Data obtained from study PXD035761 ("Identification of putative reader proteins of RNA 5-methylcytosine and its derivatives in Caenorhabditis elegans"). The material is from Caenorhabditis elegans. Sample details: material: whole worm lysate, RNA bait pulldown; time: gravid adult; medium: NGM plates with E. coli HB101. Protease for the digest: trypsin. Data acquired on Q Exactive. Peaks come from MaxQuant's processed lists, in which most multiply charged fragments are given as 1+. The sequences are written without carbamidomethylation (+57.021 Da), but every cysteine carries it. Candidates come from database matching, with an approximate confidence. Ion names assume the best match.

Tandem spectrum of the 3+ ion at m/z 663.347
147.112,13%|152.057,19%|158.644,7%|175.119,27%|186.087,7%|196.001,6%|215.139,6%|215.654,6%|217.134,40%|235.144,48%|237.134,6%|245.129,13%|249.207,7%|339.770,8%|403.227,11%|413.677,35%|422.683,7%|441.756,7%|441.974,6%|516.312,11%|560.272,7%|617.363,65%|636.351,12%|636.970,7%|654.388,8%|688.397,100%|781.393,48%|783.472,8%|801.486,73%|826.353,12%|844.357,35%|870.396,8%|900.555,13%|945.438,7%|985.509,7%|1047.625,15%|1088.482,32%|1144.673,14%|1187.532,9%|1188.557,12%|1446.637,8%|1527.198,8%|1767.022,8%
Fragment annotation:
- y1, 175.12
- int. TI, 215.14
- int. PF-CO, 217.13
- b2, 237.13
- int. PF, 245.13
- y3, 403.23
- b7-H2O^2+, 413.68
- b7^2+, 422.68
- y4, 516.31
- y5, 617.36
- y6, 688.40
- y7-H2O, 783.47
- y7, 801.49
- b7-H2O, 826.35
- b7, 844.36
- y8, 900.56
- y9, 1047.63
- b9, 1088.48
- y10, 1144.67
- b10, 1187.53
First choice: VHYENNSPFVIATIVER
Match confidence: almost certain
Competing matches: -
Modified residues: none | Theoretical neutral mass: 1987.0163 Da | Backbone bonds with an ion: 10 of 16 | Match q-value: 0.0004 | Stretches of unproven order: V1-H2, Y3-S7, V15-E16